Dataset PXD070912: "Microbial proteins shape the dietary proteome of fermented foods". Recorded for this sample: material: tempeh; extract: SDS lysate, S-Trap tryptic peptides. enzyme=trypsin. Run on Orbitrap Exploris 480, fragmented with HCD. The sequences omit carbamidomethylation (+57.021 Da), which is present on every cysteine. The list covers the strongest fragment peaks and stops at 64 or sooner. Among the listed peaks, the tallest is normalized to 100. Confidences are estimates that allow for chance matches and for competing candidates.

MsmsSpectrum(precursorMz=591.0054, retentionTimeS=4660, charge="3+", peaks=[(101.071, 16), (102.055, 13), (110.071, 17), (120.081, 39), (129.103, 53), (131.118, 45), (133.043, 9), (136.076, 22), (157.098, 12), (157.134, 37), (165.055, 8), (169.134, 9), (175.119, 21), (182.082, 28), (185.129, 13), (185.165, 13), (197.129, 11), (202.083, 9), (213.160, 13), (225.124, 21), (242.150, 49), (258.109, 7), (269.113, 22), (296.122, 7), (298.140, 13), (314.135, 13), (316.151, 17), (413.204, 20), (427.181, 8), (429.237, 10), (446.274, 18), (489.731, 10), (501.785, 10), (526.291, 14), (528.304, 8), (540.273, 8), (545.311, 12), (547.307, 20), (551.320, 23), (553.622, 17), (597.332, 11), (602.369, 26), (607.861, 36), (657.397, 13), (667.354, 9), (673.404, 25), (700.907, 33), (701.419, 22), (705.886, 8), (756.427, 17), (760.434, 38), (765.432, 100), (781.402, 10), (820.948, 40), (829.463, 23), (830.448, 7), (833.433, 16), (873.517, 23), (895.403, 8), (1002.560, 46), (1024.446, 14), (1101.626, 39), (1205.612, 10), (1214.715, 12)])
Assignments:
101.071,imm(Q)
102.055,imm(E)
175.119,y1
185.165,internal VI-CO
213.160,internal VI
225.124,b2-NH3
242.150,b2
258.109,internal QE
298.140,internal ESV-H2O
316.151,internal ESV
429.237,internal ESVI
501.785,y8++
540.273,b5-NH3
545.311,y4
551.320,y9++
607.861,y10++
657.397,y11++
673.404,y5
700.907,y12++
756.427,y13-H2O++
760.434,y6
765.432,y13++
820.948,y14-NH3++
829.463,y14++
873.517,y7
1002.560,y8
1101.626,y9
1214.715,y10
Best candidate: LQESVIVEISKEQIR (0.99)
Elemental formula: C77H135N21O26; Calculated monoisotopic mass: 1769.9887 Da; Precursor mass error: +3.2 ppm; Intensity explained: 53%; Backbone bonds with an ion: 12 of 14; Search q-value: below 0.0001; Order not fixed by the main ion series: E12-I14